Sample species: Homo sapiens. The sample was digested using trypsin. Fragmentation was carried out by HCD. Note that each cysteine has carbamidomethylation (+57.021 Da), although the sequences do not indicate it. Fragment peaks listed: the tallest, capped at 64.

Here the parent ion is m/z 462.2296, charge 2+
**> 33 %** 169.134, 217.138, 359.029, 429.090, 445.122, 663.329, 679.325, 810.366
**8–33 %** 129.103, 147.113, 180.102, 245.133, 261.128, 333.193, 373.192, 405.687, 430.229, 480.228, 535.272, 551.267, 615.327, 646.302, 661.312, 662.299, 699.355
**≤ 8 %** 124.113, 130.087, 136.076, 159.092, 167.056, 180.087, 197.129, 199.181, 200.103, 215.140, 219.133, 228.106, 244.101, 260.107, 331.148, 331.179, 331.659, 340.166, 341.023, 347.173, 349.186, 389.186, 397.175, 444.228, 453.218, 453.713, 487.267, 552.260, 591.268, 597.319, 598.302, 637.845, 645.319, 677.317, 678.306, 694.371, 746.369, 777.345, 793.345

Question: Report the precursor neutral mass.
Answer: 922.445 Da, found by subtracting 1.00728 from the m/z and multiplying the difference by 2.

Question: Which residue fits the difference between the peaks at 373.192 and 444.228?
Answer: Measured gap 71.036 versus residue mass 71.037: a match to alanine (A).

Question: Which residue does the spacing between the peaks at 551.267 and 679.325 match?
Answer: The residue matching the gap of 128.058 is glutamine (Q), residue mass 128.059.

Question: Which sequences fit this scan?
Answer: LMQAM(ox)WK (prob. 0.99)

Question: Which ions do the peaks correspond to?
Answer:
y1-H2O: 129.10
y1-NH3: 130.09
y1: 147.11
Imm-W: 159.09
internal QA: 200.10
a2: 217.14
b2: 245.13
internal MQ: 260.11
y2: 333.19
y5^2+: 340.17
b3: 373.19
y6-NH3^2+: 397.18
y6^2+: 405.69
prec-CH4SO^2+: 430.23
b4: 444.23
prec-NH3^2+: 453.71
y3: 480.23
y4-CH4SO: 487.27
y4: 551.27
b5: 591.27
y5-CH4SO: 615.33
y5-NH3: 662.30
y5: 679.33
y6-CH4SO: 746.37
b6: 777.35
y6-NH3: 793.35
y6: 810.37